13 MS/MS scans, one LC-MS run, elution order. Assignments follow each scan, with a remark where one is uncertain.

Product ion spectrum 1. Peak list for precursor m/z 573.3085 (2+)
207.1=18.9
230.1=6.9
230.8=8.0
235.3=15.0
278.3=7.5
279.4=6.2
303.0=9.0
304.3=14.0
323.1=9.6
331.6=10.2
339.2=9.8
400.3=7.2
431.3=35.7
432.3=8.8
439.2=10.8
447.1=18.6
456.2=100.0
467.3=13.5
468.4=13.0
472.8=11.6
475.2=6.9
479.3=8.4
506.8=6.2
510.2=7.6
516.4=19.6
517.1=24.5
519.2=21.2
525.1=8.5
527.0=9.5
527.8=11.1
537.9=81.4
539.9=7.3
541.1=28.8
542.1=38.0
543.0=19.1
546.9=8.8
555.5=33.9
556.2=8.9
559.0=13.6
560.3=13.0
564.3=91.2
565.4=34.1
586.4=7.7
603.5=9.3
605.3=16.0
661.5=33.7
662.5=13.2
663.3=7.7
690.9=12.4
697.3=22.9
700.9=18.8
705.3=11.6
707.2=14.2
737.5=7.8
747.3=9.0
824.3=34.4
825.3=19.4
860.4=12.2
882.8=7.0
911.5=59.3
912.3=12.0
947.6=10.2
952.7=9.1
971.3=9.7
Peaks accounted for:
207.1: a(2)
235.3: b(2)
303.0: y(2)
431.3: y(3)
432.3: y(3) isotope
456.2: y(7) 2+
467.3: b(4)-H2O
537.9: y(8) 2+
560.3: y(4)
564.3: p-H2O 2+
586.4: b(5)
661.5: y(5)
662.5: y(5) isotope
697.3: b(6)-H2O
824.3: y(6)
911.5: y(7)
971.3: b(8)
Hits: {"AYSYTEKKR": "99%"}

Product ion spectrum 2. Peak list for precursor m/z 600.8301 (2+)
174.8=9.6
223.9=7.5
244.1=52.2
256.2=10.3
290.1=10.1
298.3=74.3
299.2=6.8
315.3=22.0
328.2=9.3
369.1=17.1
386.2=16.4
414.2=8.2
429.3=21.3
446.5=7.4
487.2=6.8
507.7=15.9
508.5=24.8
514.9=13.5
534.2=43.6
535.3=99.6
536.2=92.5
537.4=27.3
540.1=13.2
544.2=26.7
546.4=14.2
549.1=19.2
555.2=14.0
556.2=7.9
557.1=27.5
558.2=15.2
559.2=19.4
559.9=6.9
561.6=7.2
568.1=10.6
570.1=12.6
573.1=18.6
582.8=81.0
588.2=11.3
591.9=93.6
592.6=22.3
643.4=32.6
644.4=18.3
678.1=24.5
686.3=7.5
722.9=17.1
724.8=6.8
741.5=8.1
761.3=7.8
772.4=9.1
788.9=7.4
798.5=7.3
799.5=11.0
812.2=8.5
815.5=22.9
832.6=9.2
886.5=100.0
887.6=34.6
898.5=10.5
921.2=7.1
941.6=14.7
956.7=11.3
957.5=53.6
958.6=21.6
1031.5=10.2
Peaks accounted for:
244.1: y(2)
298.3: b(2)-NH3
315.3: b(2)
386.2: b(3)
429.3: y(4)
487.2: a(4)
591.9: p-H2O 2+
643.4: b(5)
686.3: y(6)
772.4: b(6)
798.5: y(7)-NH3
815.5: y(7)
886.5: y(8)
887.6: y(8) isotope
957.5: b(8)
958.6: b(8) isotope
Hits: {"WKAEKEGKPQ": "98%"}

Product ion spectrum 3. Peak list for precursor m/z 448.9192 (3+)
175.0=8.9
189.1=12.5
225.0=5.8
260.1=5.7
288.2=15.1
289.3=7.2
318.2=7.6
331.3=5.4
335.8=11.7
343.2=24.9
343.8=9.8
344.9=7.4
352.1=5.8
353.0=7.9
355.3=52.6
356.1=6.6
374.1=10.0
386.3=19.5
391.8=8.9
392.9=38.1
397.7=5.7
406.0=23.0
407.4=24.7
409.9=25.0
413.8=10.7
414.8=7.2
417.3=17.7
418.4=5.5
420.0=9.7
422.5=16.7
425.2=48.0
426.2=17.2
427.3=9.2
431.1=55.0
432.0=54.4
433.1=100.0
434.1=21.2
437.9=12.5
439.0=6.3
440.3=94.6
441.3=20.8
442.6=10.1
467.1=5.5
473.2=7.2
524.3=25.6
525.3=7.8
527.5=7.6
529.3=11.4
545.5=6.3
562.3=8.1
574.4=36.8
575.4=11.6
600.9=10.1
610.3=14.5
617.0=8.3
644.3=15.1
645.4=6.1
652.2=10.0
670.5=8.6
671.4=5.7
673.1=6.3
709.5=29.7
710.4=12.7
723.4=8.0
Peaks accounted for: none
Hits: no peptide assigned

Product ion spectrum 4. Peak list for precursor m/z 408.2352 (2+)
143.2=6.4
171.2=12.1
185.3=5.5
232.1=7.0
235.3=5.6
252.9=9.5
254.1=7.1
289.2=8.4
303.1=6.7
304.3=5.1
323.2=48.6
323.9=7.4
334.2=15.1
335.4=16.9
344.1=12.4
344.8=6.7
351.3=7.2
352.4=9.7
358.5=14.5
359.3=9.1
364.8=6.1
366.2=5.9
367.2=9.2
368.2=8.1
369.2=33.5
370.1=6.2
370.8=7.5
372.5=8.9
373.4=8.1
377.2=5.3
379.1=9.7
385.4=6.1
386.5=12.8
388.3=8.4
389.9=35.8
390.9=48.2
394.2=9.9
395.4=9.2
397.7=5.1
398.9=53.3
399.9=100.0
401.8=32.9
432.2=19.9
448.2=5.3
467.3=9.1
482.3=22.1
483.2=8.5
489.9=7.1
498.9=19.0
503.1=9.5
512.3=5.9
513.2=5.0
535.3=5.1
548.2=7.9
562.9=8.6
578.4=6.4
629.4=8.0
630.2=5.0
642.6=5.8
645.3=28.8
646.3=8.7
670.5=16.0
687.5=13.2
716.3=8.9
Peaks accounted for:
143.2: a(2)
171.2: b(2)
232.1: y(2)
323.2: y(5) 2+
334.2: b(3)
369.2: y(3)
370.1: y(3) isotope
398.9: p-H2O 2+
482.3: y(4)
483.2: y(4) isotope
645.3: y(5)
646.3: y(5) isotope
716.3: y(6)
Hits: {"VAYLHGR": "80%", "something unlisted": "20%"}

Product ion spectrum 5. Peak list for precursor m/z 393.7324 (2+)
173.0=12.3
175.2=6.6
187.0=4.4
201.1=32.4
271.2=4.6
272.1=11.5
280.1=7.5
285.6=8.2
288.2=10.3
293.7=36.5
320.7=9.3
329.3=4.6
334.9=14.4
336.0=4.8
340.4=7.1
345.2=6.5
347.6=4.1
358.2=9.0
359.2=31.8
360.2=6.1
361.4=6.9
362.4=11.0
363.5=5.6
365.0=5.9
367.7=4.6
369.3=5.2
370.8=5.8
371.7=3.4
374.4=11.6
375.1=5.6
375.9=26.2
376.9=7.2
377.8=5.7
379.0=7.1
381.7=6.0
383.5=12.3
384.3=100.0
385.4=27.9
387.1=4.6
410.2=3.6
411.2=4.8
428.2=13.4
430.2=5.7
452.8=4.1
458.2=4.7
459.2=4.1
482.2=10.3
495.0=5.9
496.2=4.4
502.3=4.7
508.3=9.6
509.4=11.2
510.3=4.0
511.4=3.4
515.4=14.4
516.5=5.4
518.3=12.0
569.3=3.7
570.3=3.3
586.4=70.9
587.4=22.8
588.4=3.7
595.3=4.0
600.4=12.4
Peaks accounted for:
173.0: a(2)
175.2: y(1)
201.1: b(2)
271.2: y(2)-NH3
272.1: b(3)
288.2: y(2)
293.7: y(6) 2+
359.2: y(3)
360.2: y(3) isotope
384.3: p-H2O 2+
410.2: b(5)-H2O
428.2: b(5)
515.4: y(5)
516.5: y(5) isotope
569.3: y(6)-NH3
586.4: y(6)
587.4: y(6) isotope
Hits: {"AEAGVALR": "98%"}

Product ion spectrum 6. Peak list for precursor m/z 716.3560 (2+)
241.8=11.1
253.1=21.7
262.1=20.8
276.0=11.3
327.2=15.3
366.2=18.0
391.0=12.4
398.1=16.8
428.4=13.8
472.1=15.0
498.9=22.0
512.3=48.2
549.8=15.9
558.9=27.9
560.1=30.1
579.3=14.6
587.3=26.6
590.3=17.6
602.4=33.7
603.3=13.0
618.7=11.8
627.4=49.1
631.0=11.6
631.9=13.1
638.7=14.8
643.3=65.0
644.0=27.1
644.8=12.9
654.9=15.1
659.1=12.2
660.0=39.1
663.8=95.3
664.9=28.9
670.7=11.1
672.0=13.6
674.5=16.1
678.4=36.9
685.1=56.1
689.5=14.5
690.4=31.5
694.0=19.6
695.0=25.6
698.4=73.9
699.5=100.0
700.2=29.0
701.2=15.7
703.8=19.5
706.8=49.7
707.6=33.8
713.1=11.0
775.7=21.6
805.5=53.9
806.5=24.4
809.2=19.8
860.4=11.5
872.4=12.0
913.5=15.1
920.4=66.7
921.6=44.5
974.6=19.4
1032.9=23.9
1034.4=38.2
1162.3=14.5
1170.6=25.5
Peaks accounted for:
262.1: y(2)
512.3: y(4)
558.9: y(9) 2+
602.4: b(5)-NH3
603.3: b(5)-NH3 isotope
627.4: y(5)
643.3: b(11) 2+
690.4: b(6)
805.5: b(7)
806.5: b(7) isotope
920.4: b(8)
1170.6: b(10)
Hits: {"TVDRFADDIHDK": "85%", "something unlisted": "15%"}

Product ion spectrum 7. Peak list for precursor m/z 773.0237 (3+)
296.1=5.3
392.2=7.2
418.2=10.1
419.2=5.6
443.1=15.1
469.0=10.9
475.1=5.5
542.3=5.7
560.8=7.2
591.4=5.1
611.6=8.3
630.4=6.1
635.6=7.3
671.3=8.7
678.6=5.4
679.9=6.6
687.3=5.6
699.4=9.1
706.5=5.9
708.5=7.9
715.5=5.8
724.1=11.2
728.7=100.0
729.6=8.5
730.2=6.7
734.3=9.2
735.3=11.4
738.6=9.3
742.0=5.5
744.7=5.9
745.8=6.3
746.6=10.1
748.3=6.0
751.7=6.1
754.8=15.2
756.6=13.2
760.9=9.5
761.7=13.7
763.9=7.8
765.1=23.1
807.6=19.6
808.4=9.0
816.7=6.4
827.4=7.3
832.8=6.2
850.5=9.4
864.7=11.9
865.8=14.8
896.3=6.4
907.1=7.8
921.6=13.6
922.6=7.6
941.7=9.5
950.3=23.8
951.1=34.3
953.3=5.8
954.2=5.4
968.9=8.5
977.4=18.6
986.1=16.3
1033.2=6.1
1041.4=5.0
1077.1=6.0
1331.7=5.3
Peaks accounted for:
418.2: b(4)
443.1: y(4)
469.0: y(9) 2+
475.1: b(5)
542.3: y(10) 2+
611.6: y(6)
679.9: y(12) 2+
728.7: y(13) 2+
734.3: b(14) 2+
748.3: y(7)
807.6: y(15) 2+
864.7: y(16) 2+
921.6: y(17) 2+
950.3: y(18) 2+
986.1: b(19) 2+
Hits: {"MSQAGNNGTPQFM(ox)STHPAPGNR at M+1": "85%", "something unlisted": "15%"}

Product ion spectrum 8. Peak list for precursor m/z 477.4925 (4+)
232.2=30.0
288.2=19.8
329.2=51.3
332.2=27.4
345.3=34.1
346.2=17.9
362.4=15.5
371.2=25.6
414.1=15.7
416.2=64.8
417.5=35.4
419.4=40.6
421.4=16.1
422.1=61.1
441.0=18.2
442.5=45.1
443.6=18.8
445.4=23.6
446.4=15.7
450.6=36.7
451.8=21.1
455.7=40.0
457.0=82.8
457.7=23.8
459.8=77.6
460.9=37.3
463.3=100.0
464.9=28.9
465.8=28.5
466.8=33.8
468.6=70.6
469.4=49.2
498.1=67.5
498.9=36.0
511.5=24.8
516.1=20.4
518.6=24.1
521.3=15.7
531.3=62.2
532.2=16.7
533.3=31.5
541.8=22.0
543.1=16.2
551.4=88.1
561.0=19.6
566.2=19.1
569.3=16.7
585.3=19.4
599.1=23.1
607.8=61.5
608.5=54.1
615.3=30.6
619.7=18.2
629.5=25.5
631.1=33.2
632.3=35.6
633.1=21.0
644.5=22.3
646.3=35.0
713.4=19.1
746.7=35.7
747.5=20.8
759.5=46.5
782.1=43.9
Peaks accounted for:
232.2: y(2)
329.2: b(5) 2+
345.3: y(3)
416.2: y(4)
421.4: b(7) 2+
518.6: b(9) 2+
531.3: y(5)
532.2: y(5) isotope
632.3: b(11) 2+
644.5: y(6)
746.7: b(13) 2+
759.5: y(7)
782.1: b(14) 2+
Hits: {"M(ox)RHESPSHGIDLDALGR": "95%"}

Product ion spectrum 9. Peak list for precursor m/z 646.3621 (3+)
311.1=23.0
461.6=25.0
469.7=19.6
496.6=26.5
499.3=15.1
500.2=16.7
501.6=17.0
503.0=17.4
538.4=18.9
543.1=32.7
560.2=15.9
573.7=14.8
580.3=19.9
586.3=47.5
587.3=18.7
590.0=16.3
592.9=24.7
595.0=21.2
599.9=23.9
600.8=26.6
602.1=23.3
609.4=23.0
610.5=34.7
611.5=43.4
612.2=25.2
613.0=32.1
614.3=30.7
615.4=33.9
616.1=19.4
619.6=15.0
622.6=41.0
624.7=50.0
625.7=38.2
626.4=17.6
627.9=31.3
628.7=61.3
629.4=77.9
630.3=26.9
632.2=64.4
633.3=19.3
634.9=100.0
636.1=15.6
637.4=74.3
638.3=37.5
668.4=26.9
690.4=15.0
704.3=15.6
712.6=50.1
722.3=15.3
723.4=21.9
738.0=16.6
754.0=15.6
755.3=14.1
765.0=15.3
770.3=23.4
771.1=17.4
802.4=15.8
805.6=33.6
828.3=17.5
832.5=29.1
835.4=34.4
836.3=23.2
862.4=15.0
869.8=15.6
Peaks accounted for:
311.1: b(3)-NH3
543.1: y(10) 2+
586.3: y(6)
587.3: y(6) isotope
712.6: y(13) 2+
723.4: b(7)-NH3
770.3: y(14) 2+
805.6: y(15) 2+
828.3: y(8)
869.8: y(16) 2+
Hits: {"QAQADLLLKQNQPAAAEK": "90%"}

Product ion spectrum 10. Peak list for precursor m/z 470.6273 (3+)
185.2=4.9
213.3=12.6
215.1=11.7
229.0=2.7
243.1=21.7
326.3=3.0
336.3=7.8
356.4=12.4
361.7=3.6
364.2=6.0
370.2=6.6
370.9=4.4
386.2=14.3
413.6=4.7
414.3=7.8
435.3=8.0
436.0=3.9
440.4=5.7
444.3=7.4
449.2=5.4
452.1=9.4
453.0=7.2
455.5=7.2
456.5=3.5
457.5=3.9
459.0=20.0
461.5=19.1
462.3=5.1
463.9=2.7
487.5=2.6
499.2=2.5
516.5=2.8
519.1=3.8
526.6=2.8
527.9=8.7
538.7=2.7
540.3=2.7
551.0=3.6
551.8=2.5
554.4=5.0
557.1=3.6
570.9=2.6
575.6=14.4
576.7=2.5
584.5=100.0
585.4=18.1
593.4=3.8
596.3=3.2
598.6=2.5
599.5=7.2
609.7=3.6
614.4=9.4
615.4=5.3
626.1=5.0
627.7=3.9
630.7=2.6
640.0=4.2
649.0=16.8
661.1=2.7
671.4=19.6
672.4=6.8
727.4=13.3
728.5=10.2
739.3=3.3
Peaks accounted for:
215.1: a(2)
243.1: b(2)
356.4: b(3)
452.1: b(4)-H2O
527.9: y(10) 2+
575.6: y(11)-H2O 2+ or b(11) 2+
584.5: y(11) 2+
649.0: y(12) 2+
671.4: y(7)
672.4: y(7) isotope
Hits: {"LELNRLPSGAVLK": "90%"}

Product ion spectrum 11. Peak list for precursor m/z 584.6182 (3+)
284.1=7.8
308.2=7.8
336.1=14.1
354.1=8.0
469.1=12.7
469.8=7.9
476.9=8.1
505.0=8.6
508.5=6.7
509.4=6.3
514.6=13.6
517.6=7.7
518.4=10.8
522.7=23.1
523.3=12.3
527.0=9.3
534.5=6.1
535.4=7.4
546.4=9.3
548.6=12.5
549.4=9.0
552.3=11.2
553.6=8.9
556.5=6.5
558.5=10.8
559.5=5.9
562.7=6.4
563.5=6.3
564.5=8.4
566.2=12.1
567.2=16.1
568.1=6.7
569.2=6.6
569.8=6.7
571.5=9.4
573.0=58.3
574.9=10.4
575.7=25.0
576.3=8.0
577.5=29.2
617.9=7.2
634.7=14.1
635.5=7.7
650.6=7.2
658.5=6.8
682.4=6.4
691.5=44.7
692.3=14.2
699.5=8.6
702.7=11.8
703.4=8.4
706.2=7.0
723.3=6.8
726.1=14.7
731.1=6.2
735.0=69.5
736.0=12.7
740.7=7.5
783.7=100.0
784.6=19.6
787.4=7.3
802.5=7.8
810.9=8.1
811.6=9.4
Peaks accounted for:
284.1: b(2)
469.1: y(7) 2+
527.0: y(8) 2+
577.5: y(9) 2+
691.5: y(11) 2+
735.0: y(12) 2+
783.7: y(13) 2+
Hits: {"WPSLDTDRFEGC(cam)IR": "85%", "something unlisted": "15%"}

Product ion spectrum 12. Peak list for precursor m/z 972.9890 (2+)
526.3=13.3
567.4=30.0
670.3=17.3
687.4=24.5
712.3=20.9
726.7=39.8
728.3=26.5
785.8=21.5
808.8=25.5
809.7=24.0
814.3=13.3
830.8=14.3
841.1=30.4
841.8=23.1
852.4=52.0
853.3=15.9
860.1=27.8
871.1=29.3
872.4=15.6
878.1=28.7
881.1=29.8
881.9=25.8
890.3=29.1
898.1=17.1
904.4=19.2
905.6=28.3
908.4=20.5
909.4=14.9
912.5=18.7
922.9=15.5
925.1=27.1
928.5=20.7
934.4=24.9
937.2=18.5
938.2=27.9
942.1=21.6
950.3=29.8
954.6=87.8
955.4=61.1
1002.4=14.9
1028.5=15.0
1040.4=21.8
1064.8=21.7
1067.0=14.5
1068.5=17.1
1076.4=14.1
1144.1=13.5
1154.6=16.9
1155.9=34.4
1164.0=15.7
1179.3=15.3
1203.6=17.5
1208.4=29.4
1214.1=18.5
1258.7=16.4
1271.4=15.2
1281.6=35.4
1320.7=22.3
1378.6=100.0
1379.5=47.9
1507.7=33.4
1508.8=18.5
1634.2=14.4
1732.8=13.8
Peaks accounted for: none
Hits: no reliable match

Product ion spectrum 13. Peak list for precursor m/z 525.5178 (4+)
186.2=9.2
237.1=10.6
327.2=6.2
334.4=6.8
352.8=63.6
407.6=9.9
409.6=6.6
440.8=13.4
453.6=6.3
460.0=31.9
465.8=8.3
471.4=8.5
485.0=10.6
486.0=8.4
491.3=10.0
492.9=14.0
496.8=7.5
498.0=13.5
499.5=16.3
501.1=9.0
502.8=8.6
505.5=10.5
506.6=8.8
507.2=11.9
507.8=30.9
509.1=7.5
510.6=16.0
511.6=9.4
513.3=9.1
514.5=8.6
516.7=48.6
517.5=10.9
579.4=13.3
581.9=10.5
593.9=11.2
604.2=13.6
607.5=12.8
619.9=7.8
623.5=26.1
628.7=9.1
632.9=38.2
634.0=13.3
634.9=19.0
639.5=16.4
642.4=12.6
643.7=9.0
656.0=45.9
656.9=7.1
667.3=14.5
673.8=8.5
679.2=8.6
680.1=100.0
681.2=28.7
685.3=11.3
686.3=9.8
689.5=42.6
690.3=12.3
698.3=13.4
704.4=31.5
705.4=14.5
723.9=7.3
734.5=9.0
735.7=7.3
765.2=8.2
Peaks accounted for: none
Hits: unknown

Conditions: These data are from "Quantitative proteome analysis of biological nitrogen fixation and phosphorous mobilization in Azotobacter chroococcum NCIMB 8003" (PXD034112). Label-free quantitative proteomics of the free-living diazotroph Azotobacter chroococcum grown under nitrogen-fixing (diazotrophic) and/or phosphorus-mobilizing conditions. Cells were sampled at matched growth and consumption rates to compare proteome changes between conditions. The dataset was later reanalysed to test how statistical methods affect functional enrichment. Digestion of the proteins employed trypsin. Spectra from Orbitrap Fusion, fragmentation method CID. MS2 resolution: low (0.5 m/z tolerance).